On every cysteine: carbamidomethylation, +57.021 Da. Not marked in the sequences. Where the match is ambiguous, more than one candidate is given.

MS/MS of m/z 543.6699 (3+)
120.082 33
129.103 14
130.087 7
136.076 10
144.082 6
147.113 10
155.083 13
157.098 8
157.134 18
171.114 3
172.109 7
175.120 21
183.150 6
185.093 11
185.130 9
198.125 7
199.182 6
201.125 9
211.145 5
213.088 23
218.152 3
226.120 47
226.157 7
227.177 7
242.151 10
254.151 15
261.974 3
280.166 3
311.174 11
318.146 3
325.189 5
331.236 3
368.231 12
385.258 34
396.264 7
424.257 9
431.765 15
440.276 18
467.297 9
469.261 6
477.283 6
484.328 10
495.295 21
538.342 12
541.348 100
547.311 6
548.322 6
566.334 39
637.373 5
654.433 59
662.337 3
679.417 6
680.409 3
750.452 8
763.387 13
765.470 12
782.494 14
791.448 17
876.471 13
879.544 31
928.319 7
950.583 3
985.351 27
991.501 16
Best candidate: LAPGVGLAAPQIGVPLR
Match confidence: 0.98
Not ruled out: none found
Modified residues: none | Chemical formula: C75H129N21O19 | Precursor mass error: +6.4 ppm | Matched intensity: 63% | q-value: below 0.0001 | Residues whose order the peaks leave open: L1-A2, P3-G6, L7-A8, P15-L16
Peak labels:
120.082 33 none
129.103 14 internal-GV-CO
130.087 7 none
136.076 10 none
144.082 6 none
147.113 10 none
155.083 13 internal-PG
157.098 8 internal-GV
157.134 18 a2
171.114 3 internal-GL
172.109 7 none
175.120 21 y1
183.150 6 internal-PL-CO
185.093 11 none
185.130 9 b2
198.125 7 internal-PQ-CO
199.182 6 none
201.125 9 none
211.145 5 internal-PL
213.088 23 none
218.152 3 none
226.120 47 internal-PQ
226.157 7 none
227.177 7 none
242.151 10 internal-QI
254.151 15 internal-PGV
261.974 3 none
280.166 3 none
311.174 11 internal-PGVG
318.146 3 none
325.189 5 internal-APGV
331.236 3 none
368.231 12 y3-NH3
385.258 34 y3
396.264 7 none
424.257 9 internal-PGVGL
431.765 15 y8-NH3++
440.276 18 y8++
467.297 9 y4-NH3
469.261 6 none
477.283 6 b6-H2O
484.328 10 y4
495.295 21 b6
538.342 12 none
541.348 100 y5
547.311 6 none
548.322 6 none
566.334 39 none
637.373 5 none
654.433 59 y6
662.337 3 none
679.417 6 b8
680.409 3 none
750.452 8 b9
763.387 13 none
765.470 12 y7-NH3
782.494 14 y7
791.448 17 none
876.471 13 none
879.544 31 y8
928.319 7 none
950.583 3 y9
985.351 27 none
991.501 16 none

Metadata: Organism: Arabidopsis thaliana. Sample conditions: strain: Col-0; genotype: wild type; material: seedlings (cotyledons); treatment: none (no lincomycin); time: 6 days after sowing; extract: soluble protein fraction. Proteolysis: trypsin. The peptides were measured on Q Exactive.